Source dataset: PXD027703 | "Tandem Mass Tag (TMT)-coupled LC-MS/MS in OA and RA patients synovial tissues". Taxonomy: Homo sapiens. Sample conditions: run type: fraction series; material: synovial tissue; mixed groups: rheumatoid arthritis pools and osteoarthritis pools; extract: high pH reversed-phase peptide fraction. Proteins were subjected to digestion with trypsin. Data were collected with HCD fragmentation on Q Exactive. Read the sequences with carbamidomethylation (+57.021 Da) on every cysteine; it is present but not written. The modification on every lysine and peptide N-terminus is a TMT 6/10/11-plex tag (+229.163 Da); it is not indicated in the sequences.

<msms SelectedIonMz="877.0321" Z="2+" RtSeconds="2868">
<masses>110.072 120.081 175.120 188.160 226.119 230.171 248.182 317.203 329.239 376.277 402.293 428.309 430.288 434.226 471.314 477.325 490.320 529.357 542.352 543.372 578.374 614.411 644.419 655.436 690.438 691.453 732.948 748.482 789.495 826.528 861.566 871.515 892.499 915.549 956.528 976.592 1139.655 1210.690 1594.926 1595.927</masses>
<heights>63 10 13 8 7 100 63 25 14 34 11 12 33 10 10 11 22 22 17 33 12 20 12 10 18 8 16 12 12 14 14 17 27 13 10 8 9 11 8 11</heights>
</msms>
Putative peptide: SLLAYDLGLTTK - confident
Modifications: only the fixed ones; Chemical formula: C75[13C]8H139N15[15N]2O23; Calculated mass: 1752.0439 Da; Matched intensity: 47%; Bond coverage: 11 of 11; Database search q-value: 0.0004; Protein match: Myeloid cell nuclear differentiation antigen (MNDA, P41218); Location: 27-38; Organism: Homo sapiens
Explained peaks: whole tag at 230.171, b1 at 317.203, y1 at 376.277, a2 at 402.293, b2 at 430.288, y2 at 477.325, b3 at 543.372, y3 at 578.374, b4 at 614.411, y4 at 691.453, y5 at 748.482, y6 at 861.566, b6 at 892.499, y7 at 976.592, y8 at 1139.655, y9 at 1210.690